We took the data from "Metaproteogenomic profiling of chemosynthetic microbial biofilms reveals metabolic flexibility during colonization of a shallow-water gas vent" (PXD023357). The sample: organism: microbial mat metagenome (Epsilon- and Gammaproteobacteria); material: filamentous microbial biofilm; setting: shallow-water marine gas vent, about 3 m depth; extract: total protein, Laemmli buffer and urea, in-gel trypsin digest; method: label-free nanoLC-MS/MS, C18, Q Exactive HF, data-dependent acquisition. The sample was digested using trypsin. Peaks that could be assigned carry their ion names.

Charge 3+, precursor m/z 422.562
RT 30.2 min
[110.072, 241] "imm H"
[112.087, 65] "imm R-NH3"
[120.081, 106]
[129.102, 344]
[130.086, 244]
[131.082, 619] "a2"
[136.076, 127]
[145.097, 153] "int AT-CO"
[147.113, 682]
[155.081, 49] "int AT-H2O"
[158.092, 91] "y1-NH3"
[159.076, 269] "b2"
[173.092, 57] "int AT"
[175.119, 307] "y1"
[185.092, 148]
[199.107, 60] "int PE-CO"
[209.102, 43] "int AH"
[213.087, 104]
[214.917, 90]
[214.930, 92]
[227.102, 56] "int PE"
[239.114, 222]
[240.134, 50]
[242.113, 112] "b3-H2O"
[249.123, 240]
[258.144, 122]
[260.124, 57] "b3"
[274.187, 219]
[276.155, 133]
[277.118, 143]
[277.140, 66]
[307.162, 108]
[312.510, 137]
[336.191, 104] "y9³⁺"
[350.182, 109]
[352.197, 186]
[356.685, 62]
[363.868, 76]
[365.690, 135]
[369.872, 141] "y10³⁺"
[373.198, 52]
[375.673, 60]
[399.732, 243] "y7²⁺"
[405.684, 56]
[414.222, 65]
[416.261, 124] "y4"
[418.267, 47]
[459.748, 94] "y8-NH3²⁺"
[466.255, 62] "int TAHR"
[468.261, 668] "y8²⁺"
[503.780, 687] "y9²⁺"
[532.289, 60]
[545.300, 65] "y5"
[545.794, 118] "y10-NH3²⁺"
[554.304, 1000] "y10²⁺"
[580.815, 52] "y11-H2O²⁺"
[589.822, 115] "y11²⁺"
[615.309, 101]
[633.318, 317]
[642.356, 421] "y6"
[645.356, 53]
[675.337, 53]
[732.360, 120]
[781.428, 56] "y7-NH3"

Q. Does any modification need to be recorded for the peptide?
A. No modification to report.

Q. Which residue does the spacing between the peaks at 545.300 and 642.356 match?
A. Peak-to-peak difference 97.056; matches proline (P), residue mass 97.053.

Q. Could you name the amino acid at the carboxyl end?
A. R = arginine.

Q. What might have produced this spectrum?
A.
- SATAHRPELAGR, confident